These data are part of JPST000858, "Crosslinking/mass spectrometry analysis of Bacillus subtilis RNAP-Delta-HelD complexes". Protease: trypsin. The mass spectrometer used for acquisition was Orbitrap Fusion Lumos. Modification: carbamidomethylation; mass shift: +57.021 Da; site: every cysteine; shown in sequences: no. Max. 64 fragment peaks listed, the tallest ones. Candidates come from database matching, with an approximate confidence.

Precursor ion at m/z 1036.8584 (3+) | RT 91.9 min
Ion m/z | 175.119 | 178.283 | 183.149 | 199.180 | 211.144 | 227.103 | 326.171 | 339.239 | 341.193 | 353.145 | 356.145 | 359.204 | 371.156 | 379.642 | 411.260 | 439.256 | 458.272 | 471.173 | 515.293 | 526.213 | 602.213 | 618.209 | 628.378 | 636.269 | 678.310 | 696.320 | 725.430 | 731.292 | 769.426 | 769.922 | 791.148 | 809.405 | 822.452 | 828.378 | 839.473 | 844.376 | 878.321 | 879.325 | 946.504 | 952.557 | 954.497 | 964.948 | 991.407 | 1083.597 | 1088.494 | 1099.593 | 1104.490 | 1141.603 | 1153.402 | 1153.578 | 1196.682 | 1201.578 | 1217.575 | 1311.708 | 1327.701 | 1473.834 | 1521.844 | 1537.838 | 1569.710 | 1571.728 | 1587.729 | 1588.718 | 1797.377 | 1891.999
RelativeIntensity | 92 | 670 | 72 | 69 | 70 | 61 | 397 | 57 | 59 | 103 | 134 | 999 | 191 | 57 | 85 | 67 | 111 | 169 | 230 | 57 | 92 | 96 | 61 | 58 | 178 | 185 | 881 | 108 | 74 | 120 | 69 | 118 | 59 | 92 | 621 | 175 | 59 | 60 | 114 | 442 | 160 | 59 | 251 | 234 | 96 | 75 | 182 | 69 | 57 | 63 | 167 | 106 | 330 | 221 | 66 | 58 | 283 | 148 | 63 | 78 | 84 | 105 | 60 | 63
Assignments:
y_1+: 175.119
y_3+: 359.204
y_4+: 458.272
y_5+: 515.293
y_6+: 628.378
y_7+: 725.430
y_8+: 839.473
y_9+: 952.557
y_10+: 1083.597
y_11+: 1196.682
y_12+: 1311.708
y_14+: 1521.844
y_18+: 1891.999
y_18++: 946.504
b_7+: 844.376
b_9+: 1104.490
b_10+: 1217.575
b_14+: 1587.729
y_3-H2O+: 341.193
y_8-NH3+: 822.452
b_10-CH4SO+: 1153.578
b_14-H2O+: 1569.710
a_2+: 199.180
internal LP-CO: 183.149
internal LP: 211.144
internal PE: 227.103
internal LPD: 326.171
internal PEE: 356.145
internal PDGT: 371.156
internal PIDI: 439.256
internal PEED: 471.173
internal PEEDM[Oxidation]: 618.209
Ranking: {"ILPEEDM[Oxidation]PYLPDGTPIDIMLNPLGVPSR": "secure"}
Monoisotopic mass: 3107.5559 Da | Cleavages seen: 15 of 27 | Stretches of unproven order: I1-M7, P8-Y9, P11-T14, P15-I16, P26-S27